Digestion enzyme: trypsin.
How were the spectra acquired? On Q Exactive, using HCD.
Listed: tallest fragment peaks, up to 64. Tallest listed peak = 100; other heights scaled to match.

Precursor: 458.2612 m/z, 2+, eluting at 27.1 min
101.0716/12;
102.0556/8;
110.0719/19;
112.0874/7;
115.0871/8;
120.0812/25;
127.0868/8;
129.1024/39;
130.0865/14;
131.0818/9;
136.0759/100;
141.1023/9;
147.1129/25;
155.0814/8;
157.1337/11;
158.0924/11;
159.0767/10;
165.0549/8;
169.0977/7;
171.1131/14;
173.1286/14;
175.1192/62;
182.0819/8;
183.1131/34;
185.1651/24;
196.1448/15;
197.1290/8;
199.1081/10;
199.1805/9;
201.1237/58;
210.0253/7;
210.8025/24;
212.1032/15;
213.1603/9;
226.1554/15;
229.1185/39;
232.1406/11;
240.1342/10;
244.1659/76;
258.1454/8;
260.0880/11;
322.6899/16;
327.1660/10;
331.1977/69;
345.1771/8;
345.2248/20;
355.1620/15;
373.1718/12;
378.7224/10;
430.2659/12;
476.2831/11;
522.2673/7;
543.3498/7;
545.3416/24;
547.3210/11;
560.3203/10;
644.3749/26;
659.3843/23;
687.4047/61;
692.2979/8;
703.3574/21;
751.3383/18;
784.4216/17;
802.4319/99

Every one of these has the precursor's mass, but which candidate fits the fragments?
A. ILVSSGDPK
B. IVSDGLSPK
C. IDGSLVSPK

The answer is C, IDGSLVSPK.

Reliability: near certain, 99%
Fragment assignments:
147.1129 y1
244.1659 y2
331.1977 y3
430.2659 y4
543.3498 y5
687.4047 y7
802.4319 y8
229.1185 b2
373.1718 b4
129.1024 y1-H2O
130.0865 y1-NH3
226.1554 y2-H2O
784.4216 y8-H2O
355.1620 b4-H2O
201.1237 a2
258.1454 a3
345.1771 a4
260.0880 int(DGS)